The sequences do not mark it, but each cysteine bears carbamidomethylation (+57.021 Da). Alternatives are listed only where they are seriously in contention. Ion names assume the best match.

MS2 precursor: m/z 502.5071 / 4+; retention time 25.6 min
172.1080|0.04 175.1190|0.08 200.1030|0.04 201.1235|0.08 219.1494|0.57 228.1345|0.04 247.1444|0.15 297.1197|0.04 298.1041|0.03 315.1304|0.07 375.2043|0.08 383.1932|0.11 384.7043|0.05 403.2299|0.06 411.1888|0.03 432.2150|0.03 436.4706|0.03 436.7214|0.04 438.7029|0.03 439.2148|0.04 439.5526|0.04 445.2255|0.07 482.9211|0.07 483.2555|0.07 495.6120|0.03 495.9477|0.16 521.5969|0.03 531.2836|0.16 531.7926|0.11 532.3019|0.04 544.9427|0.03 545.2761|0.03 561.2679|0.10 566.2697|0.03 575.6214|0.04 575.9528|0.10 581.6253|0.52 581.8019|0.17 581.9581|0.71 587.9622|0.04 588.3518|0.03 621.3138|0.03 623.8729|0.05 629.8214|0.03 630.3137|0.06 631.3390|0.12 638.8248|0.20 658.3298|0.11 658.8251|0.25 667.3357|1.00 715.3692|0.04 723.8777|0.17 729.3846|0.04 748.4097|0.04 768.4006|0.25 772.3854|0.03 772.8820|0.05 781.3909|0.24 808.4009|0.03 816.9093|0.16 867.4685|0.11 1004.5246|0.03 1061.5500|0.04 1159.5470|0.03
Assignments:
internal-QA-CO	172.1080
y1	175.1190
internal-QA	200.1030
a2	219.1494
internal-VQ	228.1345
b2	247.1444
internal-QAD	315.1304
b3	375.2043
y6++	384.7043
y3	403.2299
y12+++	445.2255
y13+++	482.9211
y13+++ isotope	483.2555
y9++	531.2836
y15+++	544.9427
y15+++ isotope	545.2761
b5	561.2679
y10++	581.8019
y11-H2O++	629.8214
y11-NH3++	630.3137
y5	631.3390
y11++	638.8248
y12-H2O++	658.3298
y12-NH3++	658.8251
y12++	667.3357
y13-NH3++	715.3692
y13++	723.8777
y6	768.4006
y14-H2O++	772.3854
y14-NH3++	772.8820
y14++	781.3909
y15-NH3++	808.4009
y15++	816.9093
y7	867.4685
y8	1004.5246
y9	1061.5500
Matches:
- FVQADIGNTGHVHEVLDR: very high, 99%
Chemical formula: C87H135N27O28 | Precursor error: +1.1 ppm | Explained intensity: 66% | Cleavages seen: 14 of 17 | Taxon: Ferrimicrobium acidiphilum | Neutral mass: 2005.999 Da

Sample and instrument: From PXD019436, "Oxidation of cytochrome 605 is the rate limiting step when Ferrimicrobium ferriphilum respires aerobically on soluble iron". In terms of species, the sample is from Ferrimicrobium acidiphilum DSM 19497. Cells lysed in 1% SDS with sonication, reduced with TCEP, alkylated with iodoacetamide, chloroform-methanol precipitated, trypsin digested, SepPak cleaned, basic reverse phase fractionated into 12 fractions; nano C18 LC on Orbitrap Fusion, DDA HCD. Sample conditions: run type: fraction series; strain: DSM 19497; material: cells; fraction: basic reverse phase fraction 09. Digestion: trypsin. Acquisition: HCD on Orbitrap Fusion.